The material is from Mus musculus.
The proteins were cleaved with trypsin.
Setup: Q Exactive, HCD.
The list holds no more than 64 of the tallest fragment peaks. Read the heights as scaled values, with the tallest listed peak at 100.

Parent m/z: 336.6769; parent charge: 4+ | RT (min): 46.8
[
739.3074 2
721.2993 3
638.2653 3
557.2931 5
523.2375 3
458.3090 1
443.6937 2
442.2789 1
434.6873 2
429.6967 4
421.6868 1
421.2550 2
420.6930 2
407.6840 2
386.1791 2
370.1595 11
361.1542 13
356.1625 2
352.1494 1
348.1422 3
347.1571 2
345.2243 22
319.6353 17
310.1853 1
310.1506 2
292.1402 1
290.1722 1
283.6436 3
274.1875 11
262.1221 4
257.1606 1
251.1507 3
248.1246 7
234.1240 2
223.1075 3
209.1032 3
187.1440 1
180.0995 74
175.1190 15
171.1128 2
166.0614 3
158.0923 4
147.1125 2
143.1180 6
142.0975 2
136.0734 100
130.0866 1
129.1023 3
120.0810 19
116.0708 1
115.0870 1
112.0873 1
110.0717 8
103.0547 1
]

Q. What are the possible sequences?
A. NRDHDTFLAVR - very strong, 99%

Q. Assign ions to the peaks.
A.
110.0717	H immonium
112.0873	R-NH3 immonium
120.0810	F immonium
158.0923	y(1)-NH3
175.1190	y(1)
257.1606	y(2)-NH3
262.1221	b(4)^2
274.1875	y(2)
319.6353	b(5)^2
345.2243	y(3)
361.1542	b(6)-H2O^2
370.1595	b(6)^2
386.1791	b(3)
434.6873	b(7)-H2O^2
443.6937	b(7)^2
458.3090	y(4)
523.2375	b(4)
638.2653	b(5)
721.2993	b(6)-H2O
739.3074	b(6)

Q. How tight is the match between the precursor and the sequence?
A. The m/z calculates to 336.6758, so the error is +3.2 ppm.

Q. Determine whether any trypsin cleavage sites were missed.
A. Uncut after R2; total 1.